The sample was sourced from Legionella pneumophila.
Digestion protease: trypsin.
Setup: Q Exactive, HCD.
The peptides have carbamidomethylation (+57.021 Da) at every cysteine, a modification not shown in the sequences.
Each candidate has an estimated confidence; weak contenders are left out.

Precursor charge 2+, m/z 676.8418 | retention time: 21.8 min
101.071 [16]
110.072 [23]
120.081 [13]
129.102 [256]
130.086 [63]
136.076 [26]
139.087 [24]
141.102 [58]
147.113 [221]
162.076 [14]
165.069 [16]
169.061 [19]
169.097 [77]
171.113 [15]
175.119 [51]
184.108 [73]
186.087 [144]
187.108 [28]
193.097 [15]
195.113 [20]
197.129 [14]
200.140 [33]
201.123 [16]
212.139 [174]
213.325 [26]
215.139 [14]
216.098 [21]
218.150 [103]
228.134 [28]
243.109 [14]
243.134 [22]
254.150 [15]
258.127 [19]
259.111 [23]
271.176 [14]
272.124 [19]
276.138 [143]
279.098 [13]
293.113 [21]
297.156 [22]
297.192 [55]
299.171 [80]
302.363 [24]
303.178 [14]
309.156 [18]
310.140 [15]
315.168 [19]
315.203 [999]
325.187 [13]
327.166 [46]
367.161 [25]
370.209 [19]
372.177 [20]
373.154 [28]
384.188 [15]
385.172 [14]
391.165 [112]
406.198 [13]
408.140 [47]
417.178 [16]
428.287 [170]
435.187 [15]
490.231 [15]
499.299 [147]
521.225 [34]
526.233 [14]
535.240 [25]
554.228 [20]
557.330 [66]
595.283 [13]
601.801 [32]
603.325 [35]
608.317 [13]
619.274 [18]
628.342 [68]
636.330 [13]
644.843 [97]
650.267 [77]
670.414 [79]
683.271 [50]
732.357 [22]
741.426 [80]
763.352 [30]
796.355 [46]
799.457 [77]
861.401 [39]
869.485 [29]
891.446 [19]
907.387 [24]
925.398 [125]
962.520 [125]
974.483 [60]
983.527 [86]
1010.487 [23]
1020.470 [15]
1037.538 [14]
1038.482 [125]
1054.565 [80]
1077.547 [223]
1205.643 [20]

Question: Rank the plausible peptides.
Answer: M[+15.9949]KDYEIEIPAK - very high

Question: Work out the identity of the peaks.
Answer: 147.113 y1; 218.150 y2; 315.203 y3; 428.287 y4; 557.330 y5; 670.414 y6; 799.457 y7; 962.520 y8; 1077.547 y9; 1205.643 y10; 603.325 y10 2+; 276.138 b2; 391.165 b3; 554.228 b4; 683.271 b5; 796.355 b6; 925.398 b7; 1038.482 b8; 129.102 y1-H2O; 130.086 y1-NH3; 200.140 y2-H2O; 201.123 y2-NH3; 297.192 y3-H2O; 212.139 b2-CH4SO; 258.127 b2-H2O; 259.111 b2-NH3; 327.166 b3-CH4SO; 373.154 b3-H2O; 490.231 b4-CH4SO; 619.274 b5-CH4SO; 732.357 b6-CH4SO; 861.401 b7-CH4SO; 907.387 b7-H2O; 974.483 b8-CH4SO; 1020.470 b8-H2O; 526.233 a4; 1010.487 a8; 644.843 p-CH4SO 2+; 141.102 int. PA-CO; 169.097 int. PA; 215.139 int. EI-CO; 243.134 int. EI; 279.098 int. DY; 293.113 int. YE; 372.177 int. EIE; 406.198 int. YEI; 408.140 int. DYE; 521.225 int. DYEI; 535.240 int. YEIE; 136.076 immonium Y

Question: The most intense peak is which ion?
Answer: mz=315.203; ion=y3; description=the last 3 residues (PAK), charge 1+

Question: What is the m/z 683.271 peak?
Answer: At m/z 683.271: b5, corresponding to the first 5 residues (MKDYE), charge 1+.

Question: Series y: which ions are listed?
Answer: y1, y2, y3, y4, y5, y6, y7, y8, y9 and y10.